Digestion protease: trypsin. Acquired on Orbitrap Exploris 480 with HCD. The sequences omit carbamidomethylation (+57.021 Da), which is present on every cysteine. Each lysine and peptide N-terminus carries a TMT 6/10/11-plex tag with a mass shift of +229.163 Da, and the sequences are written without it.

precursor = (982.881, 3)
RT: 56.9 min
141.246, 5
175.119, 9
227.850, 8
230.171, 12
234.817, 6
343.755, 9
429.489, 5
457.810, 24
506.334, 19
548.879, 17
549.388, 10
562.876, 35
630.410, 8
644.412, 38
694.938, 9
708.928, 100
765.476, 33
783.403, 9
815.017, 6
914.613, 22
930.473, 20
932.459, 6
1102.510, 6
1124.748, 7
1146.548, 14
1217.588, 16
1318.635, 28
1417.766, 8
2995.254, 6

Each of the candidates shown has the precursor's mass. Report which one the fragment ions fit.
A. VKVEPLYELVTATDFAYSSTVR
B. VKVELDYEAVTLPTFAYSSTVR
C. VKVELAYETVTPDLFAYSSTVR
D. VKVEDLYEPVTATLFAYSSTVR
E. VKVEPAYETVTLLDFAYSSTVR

Result: A, VKVEPLYELVTATDFAYSSTVR. The b and y ions that match come to 16 for A, 6 for B, 6 for C, 6 for D and 7 for E.

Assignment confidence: near certain
Identified fragments:
  175.119 y(1)
  783.403 y(7)
  930.473 y(8)
  1146.548 y(10)
  1217.588 y(11)
  1318.635 y(12)
  343.755 b(2)²⁺
  914.613 b(4)
  457.810 b(4)²⁺
  506.334 b(5)²⁺
  1124.748 b(6)
  562.876 b(6)²⁺
  644.412 b(7)²⁺
  708.928 b(8)²⁺
  765.476 b(9)²⁺
  815.017 b(10)²⁺
  230.171 intact tag